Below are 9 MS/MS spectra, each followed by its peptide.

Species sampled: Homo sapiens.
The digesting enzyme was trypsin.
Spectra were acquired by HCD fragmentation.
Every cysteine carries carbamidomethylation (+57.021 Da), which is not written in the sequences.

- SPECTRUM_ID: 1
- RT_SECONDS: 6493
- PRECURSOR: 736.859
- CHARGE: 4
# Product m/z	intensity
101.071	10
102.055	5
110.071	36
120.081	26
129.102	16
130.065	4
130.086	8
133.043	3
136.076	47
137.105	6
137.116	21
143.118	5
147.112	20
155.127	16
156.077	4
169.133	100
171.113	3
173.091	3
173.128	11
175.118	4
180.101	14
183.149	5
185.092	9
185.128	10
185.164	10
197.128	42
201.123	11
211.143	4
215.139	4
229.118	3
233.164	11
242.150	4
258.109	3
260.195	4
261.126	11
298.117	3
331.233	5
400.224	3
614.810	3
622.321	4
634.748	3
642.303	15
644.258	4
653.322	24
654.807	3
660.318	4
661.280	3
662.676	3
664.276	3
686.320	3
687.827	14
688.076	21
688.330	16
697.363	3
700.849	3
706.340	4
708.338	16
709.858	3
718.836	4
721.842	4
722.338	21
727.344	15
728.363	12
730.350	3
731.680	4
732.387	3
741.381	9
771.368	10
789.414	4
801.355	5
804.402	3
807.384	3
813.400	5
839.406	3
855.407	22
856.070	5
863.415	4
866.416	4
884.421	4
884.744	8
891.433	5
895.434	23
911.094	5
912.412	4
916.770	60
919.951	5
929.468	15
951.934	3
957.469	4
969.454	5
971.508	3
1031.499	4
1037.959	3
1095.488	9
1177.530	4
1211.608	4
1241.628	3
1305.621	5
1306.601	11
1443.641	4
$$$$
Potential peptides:
* PVPSYIQRPDYADHPLGM[Oxidation]SESEQALK (prob. 85%)
* none of these (prob. 15%)
Labelled peaks: 169.13 = a2, 916.77 = y24(3+), 136.08 = immonium Y, 197.13 = b2, 110.07 = immonium H, 653.32 = y12(2+), 855.41 = y22(3+), 688.08 = y24(4+) isotope, 147.11 = y1, 129.10 = y1-H2O, 688.33 = y24(4+) 2nd isotope, 687.83 = y24(4+), 101.07 = immonium Q, 1095.49 = y10, 130.09 = y1-NH3, 891.43 = y8, 102.06 = immonium E, 331.23 = y3, 1305.62 = y12, 1031.50 = y10-CH4SO, 884.42 = y23(3+), 260.20 = y2, 721.84 = y13(2+), 1241.63 = y12-CH4SO, 804.40 = y7

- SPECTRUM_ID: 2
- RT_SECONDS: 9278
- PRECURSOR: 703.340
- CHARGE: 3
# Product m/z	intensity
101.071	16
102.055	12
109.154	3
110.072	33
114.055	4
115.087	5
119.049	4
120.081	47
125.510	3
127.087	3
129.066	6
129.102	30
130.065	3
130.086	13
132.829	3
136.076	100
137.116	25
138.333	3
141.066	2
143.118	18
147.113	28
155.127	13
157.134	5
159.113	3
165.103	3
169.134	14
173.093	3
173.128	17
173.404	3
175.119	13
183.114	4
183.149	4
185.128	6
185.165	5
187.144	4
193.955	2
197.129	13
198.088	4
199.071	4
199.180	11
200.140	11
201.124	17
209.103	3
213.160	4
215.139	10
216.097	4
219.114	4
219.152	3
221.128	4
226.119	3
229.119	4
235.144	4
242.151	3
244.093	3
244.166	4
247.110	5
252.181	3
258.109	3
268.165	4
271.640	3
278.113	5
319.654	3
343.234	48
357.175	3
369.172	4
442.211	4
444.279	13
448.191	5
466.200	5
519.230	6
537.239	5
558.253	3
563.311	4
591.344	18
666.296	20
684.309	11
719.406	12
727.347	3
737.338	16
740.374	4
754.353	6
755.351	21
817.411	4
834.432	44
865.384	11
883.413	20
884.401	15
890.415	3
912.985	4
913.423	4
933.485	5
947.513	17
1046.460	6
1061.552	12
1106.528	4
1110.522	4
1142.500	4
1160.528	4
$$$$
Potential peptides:
* EGAAHAFAQYNLDQFTPVK picked at isotope +1 (prob. 85%)
* none of these (prob. 15%)
Labelled peaks: 136.08 = immonium Y, 343.23 = y3, 120.08 = immonium F, 834.43 = y7, 110.07 = immonium H, 129.10 = y1-H2O, 147.11 = y1, 755.35 = b8, 883.41 = b9, 666.30 = b7-H2O, 591.34 = y5, 947.51 = y8, 201.12 = int LD-CO, 101.07 = immonium Q, 737.34 = b8-H2O, 169.13 = int PV-CO, 444.28 = y4, 197.13 = int PV, 130.09 = y1-NH3, 719.41 = y6, 1061.55 = y9, 102.06 = a1, 684.31 = b7, 865.38 = b9-H2O, 519.23 = b6-H2O, 129.07 = int GA, 1046.46 = b10, 537.24 = b6, 278.11 = int YN, 466.20 = b5, 448.19 = b5-H2O, 1160.53 = b11, 216.10 = int DQ-CO, 1142.50 = b11-H2O, 229.12 = int LD, 817.41 = y7-NH3, 442.21 = b9(2+), 369.17 = b8-H2O(2+), 727.35 = a8, 258.11 = b3, 357.18 = int LDQ, 244.09 = int DQ, 209.10 = int AH

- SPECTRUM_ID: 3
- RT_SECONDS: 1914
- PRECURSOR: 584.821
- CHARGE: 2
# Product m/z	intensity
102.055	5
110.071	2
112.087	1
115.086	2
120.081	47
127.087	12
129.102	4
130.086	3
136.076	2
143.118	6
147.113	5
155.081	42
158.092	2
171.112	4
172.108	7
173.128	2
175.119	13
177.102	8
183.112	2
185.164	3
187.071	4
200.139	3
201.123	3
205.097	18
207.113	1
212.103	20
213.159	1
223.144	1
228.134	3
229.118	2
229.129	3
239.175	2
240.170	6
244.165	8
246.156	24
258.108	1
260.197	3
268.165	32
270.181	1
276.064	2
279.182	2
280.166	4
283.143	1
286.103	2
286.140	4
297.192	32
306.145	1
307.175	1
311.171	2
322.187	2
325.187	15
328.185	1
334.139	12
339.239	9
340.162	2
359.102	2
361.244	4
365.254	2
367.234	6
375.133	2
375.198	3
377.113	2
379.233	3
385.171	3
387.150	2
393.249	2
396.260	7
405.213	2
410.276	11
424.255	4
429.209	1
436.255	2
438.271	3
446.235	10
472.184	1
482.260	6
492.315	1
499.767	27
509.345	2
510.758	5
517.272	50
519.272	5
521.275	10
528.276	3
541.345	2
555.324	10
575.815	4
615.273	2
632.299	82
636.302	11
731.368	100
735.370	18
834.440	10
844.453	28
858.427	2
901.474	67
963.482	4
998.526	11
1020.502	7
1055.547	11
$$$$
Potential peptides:
* LGPGLVDAAQ[Deamidated]AR (prob. 99%)
Labelled peaks: 731.37 = y7, 632.30 = y6, 901.47 = y9, 517.27 = y5, 155.08 = int GP, 297.19 = a4, 268.17 = b3, 844.45 = y8, 499.77 = y10(2+), 246.16 = y2, 212.10 = int GPG, 325.19 = b4, 175.12 = y1, 127.09 = int GP-CO, 410.28 = a5, 1055.55 = y11, 998.53 = y10, 446.24 = y4, 482.26 = int PGLVD, 143.12 = a2, 240.17 = a3, 367.23 = int PGLV, 519.27 = y11-H2O(2+), 171.11 = b2, 187.07 = int DA, 286.14 = int VDA, 575.82 = p-H2O(2+), 438.27 = b5, 375.20 = y3, 229.13 = y2-NH3, 528.28 = y11(2+), 185.16 = int LV-CO, 158.09 = y1-NH3, 615.27 = y6-NH3, 387.15 = int DAAQ[Deamidated], 112.09 = immonium R-NH3, 258.11 = int DAA, 270.18 = int GLV, 213.16 = int LV, 429.21 = y4-NH3, 328.19 = int LVD, 307.18 = b4-H2O

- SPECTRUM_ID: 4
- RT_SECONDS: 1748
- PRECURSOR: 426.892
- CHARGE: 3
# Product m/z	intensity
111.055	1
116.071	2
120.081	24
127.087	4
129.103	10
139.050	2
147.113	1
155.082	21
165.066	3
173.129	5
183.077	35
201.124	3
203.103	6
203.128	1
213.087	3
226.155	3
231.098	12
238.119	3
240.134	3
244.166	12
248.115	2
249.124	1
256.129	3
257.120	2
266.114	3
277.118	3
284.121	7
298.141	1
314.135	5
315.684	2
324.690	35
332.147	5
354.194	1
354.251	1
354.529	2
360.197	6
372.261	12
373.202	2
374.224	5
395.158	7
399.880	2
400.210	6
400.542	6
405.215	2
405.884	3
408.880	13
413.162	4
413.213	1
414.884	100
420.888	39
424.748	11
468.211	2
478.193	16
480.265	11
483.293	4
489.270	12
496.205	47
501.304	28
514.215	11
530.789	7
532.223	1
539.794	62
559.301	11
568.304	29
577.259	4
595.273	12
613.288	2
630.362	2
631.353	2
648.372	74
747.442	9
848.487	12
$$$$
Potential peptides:
* [Acetyl]-TGTETVFEKPK (prob. 99%)
Labelled peaks: 648.37 = y5, 539.79 = y9(2+), 420.89 = p-H2O(3+), 183.08 = b2-H2O, 324.69 = y5(2+), 568.30 = y10(2+), 501.30 = y4, 120.08 = immonium F, 372.26 = y3, 848.49 = y7, 244.17 = y2, 489.27 = y8(2+), 231.10 = int TE, 424.75 = y7(2+), 559.30 = y10-H2O(2+), 480.27 = y8-H2O(2+), 514.22 = b5-H2O, 129.10 = y1-H2O, 747.44 = y6, 530.79 = y9-H2O(2+), 284.12 = b3-H2O, 203.10 = int TE-CO, 360.20 = y9(3+), 173.13 = int TV-CO, 314.14 = int TET-H2O, 332.15 = int TET, 374.22 = y6(2+), 483.29 = y4-H2O, 277.12 = int FE, 213.09 = int TE-H2O, 226.16 = y2-H2O, 201.12 = int TV, 630.36 = y5-H2O, 405.22 = int FEK, 613.29 = b6-H2O, 116.07 = a1, 315.68 = y5-H2O(2+), 354.25 = y3-H2O, 147.11 = y1, 249.12 = int FE-CO, 532.22 = b5

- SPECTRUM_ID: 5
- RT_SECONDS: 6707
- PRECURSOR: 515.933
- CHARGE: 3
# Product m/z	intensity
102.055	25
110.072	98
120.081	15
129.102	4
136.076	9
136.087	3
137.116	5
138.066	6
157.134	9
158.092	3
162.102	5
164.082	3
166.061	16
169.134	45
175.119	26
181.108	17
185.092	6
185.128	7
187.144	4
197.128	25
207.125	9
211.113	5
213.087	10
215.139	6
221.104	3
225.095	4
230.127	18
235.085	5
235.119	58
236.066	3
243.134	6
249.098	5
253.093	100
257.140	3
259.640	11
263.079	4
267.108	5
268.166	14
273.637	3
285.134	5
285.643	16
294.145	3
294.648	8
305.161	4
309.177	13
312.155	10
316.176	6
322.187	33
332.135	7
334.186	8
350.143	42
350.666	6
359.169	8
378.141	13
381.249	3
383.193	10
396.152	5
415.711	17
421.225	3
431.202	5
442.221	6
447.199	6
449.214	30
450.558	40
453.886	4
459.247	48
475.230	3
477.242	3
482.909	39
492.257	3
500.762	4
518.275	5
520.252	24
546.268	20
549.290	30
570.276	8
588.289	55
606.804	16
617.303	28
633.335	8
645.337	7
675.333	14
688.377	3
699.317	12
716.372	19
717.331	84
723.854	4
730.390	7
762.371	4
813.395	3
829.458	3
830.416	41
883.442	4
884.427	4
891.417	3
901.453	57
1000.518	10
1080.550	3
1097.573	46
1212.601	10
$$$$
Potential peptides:
* VPHDPVALEEHFR (prob. 99%)
Labelled peaks: 253.09 = int HD, 110.07 = immonium H, 717.33 = y5, 235.12 = int PH, 901.45 = y7, 588.29 = y4, 459.25 = y3, 1097.57 = y9, 169.13 = a2, 350.14 = int PHD, 830.42 = y6, 450.56 = y11(3+), 482.91 = y12(3+), 322.19 = y2, 449.21 = b4, 549.29 = y9(2+), 617.30 = int PHDPVA, 175.12 = y1, 102.06 = immonium E, 197.13 = b2, 546.27 = b5, 716.37 = b7, 230.13 = y3(2+), 415.71 = y6(2+), 285.64 = y4-H2O(2+), 606.80 = y10(2+), 120.08 = immonium F, 268.17 = int PVA, 675.33 = y11(2+), 378.14 = int EEH-H2O, 699.32 = y5-H2O, 383.19 = int DPVA, 213.09 = int DP, 312.16 = int DPV, 1000.52 = y8, 1212.60 = y10, 157.13 = int AL-CO, 207.13 = int PH-CO, 359.17 = y5(2+), 570.28 = y4-H2O, 334.19 = b3, 294.65 = y4(2+), 645.34 = b6, 185.13 = int AL, 442.22 = y3-NH3, 316.18 = b3-H2O, 185.09 = int DP-CO, 447.20 = int PHDP, 243.13 = int LE, 215.14 = int LE-CO, 267.11 = int EH, 249.10 = int EH-H2O, 518.28 = a5, 285.13 = int HF, 396.15 = int EEH, 431.20 = b4-H2O, 500.76 = y8(2+), 883.44 = y7-H2O, 305.16 = y2-NH3, 723.85 = y12(2+), 884.43 = y7-NH3, 273.64 = b5(2+), 158.09 = y1-NH3, 829.46 = b8, 688.38 = a7, 381.25 = int PVAL, 1080.55 = y9-NH3, 813.40 = y6-NH3, 257.14 = int HF-CO

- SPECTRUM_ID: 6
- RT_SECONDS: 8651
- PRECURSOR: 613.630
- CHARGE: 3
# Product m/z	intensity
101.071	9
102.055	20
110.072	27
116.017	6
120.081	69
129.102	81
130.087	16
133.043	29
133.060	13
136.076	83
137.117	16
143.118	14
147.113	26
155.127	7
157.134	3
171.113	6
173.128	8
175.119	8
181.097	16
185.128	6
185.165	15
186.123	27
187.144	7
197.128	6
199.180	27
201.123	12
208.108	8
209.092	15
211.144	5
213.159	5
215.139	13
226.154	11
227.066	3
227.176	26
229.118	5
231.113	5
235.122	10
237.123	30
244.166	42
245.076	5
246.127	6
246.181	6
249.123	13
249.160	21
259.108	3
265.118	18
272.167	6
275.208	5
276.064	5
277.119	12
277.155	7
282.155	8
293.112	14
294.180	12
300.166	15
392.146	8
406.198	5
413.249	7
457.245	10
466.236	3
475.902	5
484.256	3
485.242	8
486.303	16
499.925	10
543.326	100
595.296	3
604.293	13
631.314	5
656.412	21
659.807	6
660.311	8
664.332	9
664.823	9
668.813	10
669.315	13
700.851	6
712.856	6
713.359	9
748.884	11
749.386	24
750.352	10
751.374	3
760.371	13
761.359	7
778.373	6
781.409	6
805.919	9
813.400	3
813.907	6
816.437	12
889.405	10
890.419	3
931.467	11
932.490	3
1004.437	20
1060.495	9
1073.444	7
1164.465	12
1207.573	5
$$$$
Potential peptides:
* QPLYEFEDCLGGGKPK picked at isotope +1 (prob. 90%)
Labelled peaks: 543.33 = y6, 136.08 = immonium Y, 129.10 = y1-H2O, 120.08 = immonium F, 244.17 = y2, 133.04 = immonium C(cam), 186.12 = int GK, 147.11 = y1, 656.41 = y7, 249.16 = int LY-CO, 102.06 = immonium E, 1004.44 = b8-H2O, 265.12 = int YE-CO, 130.09 = y1-NH3, 486.30 = y5, 209.09 = b2-NH3, 300.17 = int GGGK, 293.11 = int YE, 143.12 = int LG-CO, 760.37 = b6-H2O, 669.32 = y12(2+) isotope, 249.12 = int EF-CO, 604.29 = y11(2+), 1164.47 = b9-H2O, 816.44 = y8, 277.12 = int EF, 226.15 = y2-H2O, 931.47 = y9, 889.41 = b7-H2O, 750.35 = y13(2+), 668.81 = y12(2+), 101.07 = a1, 1060.50 = y10, 660.31 = y12-NH3(2+), 208.11 = b2-H2O, 485.24 = b4-NH3, 392.15 = int FED, 277.16 = int LY, 761.36 = b6-NH3, 778.37 = b6, 171.11 = int LG, 272.17 = y6(2+), 659.81 = y12-H2O(2+), 631.31 = b5, 406.20 = int LYE, 1207.57 = y11, 245.08 = int ED, 211.14 = int PL, 276.06 = int DC, 466.24 = y9(2+), 595.30 = y11-H2O(2+), 227.07 = int ED-H2O, 259.11 = int EF-H2O, 484.26 = b4-H2O

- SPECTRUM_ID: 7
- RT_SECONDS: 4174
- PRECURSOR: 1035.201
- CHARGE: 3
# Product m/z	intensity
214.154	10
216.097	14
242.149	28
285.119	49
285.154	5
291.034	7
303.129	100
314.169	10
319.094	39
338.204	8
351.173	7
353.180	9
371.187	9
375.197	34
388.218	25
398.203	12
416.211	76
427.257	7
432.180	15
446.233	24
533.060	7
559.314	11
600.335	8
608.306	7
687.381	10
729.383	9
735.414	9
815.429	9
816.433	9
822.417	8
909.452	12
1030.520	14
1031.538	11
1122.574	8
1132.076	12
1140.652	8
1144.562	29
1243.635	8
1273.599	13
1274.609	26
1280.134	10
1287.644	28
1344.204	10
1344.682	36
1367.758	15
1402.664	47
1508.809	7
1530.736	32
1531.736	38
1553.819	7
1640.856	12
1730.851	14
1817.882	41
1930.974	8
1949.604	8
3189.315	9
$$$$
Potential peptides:
* SSQIIAELQTTISSLKEENSQQQLAAER picked at isotope +1 (prob. 90%)
Labelled peaks: 303.13 = b3, 416.21 = b4, 285.12 = b3-H2O, 1402.66 = y12, 1817.88 = y16, 1531.74 = y13 isotope, 375.20 = y3, 1530.74 = y13, 1144.56 = y10, 242.15 = int QI, 1287.64 = y23(2+), 1274.61 = y11 isotope, 388.22 = a4, 446.23 = y4, 216.10 = int SQ, 1730.85 = y15, 1030.52 = y9, 1273.60 = y11, 398.20 = b4-H2O, 909.45 = y16(2+), 559.31 = y5, 314.17 = int IAE, 214.15 = int QI-CO, 687.38 = y6, 1344.20 = y24(2+), 353.18 = int ELQ-H2O, 371.19 = int ELQ, 816.43 = y7 isotope, 815.43 = y7, 729.38 = b7, 1122.57 = y20-NH3(2+), 1243.64 = y22-NH3(2+), 822.42 = y14(2+), 600.34 = b6, 1930.97 = y17

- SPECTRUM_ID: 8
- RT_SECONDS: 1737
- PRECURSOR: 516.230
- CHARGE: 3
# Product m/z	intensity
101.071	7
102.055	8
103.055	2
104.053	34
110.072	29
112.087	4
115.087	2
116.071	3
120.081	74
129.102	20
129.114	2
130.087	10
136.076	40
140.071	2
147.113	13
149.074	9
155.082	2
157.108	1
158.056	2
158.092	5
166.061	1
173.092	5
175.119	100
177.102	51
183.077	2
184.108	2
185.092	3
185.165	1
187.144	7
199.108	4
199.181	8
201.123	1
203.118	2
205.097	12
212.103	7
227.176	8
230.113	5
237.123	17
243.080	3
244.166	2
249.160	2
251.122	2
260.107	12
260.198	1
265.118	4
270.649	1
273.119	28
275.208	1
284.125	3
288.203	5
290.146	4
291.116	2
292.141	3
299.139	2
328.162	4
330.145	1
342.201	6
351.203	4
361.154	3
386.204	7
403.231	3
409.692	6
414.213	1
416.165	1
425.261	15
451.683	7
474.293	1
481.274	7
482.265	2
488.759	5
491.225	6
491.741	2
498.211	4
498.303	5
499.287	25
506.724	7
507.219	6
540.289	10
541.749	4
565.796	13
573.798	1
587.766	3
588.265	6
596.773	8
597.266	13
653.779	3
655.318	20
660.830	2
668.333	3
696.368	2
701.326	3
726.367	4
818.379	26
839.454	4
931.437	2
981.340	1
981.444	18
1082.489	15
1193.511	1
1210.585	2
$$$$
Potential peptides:
* GFMQTYYDDHLR picked at isotope +1 (prob. 90%)
Labelled peaks: 175.12 = y1, 120.08 = immonium F, 177.10 = a2, 136.08 = immonium Y, 104.05 = immonium M, 110.07 = immonium H, 818.38 = y6, 655.32 = y5, 981.44 = y7, 237.12 = int TY-CO, 425.26 = y3, 1082.49 = y8, 597.27 = y9-NH3(2+), 205.10 = b2, 260.11 = int MQ, 540.29 = y4, 596.77 = y9-H2O(2+), 101.07 = immonium Q, 212.10 = int QT-H2O, 409.69 = y6(2+), 491.23 = y7(2+), 158.09 = y1-NH3, 288.20 = y2, 230.11 = int QT, 112.09 = immonium R-NH3, 541.75 = y8(2+), 265.12 = int TY, 328.16 = y5(2+), 361.15 = int MQT, 129.11 = immonium R, 157.11 = y1-H2O, 270.65 = y4(2+)

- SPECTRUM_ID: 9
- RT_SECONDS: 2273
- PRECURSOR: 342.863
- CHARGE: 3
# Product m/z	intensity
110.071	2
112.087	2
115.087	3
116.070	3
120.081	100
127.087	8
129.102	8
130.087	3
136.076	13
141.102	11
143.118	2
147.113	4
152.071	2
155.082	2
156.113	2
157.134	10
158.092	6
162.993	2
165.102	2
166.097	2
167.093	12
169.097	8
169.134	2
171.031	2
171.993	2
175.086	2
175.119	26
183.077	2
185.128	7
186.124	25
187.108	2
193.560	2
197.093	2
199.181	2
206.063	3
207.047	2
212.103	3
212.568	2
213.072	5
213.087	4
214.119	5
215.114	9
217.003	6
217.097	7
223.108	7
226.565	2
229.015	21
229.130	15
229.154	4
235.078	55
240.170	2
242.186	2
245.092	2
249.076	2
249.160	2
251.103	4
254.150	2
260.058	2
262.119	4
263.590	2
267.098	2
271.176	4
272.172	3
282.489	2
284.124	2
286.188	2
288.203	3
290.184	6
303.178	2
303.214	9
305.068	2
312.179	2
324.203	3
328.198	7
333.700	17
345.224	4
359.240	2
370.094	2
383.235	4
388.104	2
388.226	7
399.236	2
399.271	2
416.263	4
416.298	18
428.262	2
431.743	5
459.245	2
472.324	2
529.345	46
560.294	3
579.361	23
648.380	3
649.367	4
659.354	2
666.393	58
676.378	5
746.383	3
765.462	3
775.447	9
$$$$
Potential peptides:
* FNVSYLKR (prob. 99%)
Labelled peaks: 120.08 = immonium F, 666.39 = y5, 175.12 = y1, 186.12 = int NV-CO, 579.36 = y4, 416.30 = y3, 333.70 = y5(2+), 136.08 = immonium Y, 303.21 = y2, 169.10 = int VS-H2O, 223.11 = int SY-CO, 290.18 = y4(2+), 158.09 = y1-NH3, 431.74 = y7-NH3(2+), 214.12 = int NV, 649.37 = y5-NH3, 251.10 = int SY, 383.24 = y6(2+), 262.12 = b2, 765.46 = y6, 648.38 = y5-H2O, 112.09 = immonium R-NH3, 245.09 = b2-NH3, 286.19 = y2-NH3, 187.11 = int VS, 399.27 = y3-NH3, 242.19 = int LK